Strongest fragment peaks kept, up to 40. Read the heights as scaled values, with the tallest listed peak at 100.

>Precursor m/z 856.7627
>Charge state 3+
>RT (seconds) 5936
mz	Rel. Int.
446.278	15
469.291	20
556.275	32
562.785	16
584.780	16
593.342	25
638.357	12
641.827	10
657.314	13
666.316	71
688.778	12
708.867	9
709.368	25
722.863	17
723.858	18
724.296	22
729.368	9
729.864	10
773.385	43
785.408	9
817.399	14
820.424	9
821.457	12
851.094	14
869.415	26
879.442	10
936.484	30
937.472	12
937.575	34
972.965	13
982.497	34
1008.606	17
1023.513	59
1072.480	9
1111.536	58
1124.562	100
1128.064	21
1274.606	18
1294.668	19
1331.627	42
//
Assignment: YPTHIEGALEYGITSDDIFWLK
Reliability: 99%
PTMs: none; Monoisotopic mass: 2567.2584 Da; Mass error: +3.1 ppm; Cleavages seen: 11 of 21; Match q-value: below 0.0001; Neutral mass: 2567.266 Da; Stretches of unproven order: Y1-A8, D17-I18, W20-K22
Annotation:
y3: 446.28
y4: 593.34
y6: 821.46
y7: 936.48
y8: 1023.51
y9: 1124.56
y9^2: 562.79
y11: 1294.67
y12^2: 729.37
b8: 869.42
b9: 982.50
b10: 1111.54
b10^2: 556.28
b11: 1274.61
b12: 1331.63
b12^2: 666.32
b13^2: 722.86
b14^2: 773.39
b12-H2O^2: 657.31
y12^2 isotope: 729.86

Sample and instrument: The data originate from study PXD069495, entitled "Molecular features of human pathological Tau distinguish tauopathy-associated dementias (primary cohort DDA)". The sample originates from Homo sapiens. Sample conditions: material: cerebral cortex; clinical group: chronic traumatic encephalopathy; extract: sarkosyl-insoluble fraction. The peptides come from proteins digested with trypsin. These spectra were measured on timsTOF Pro.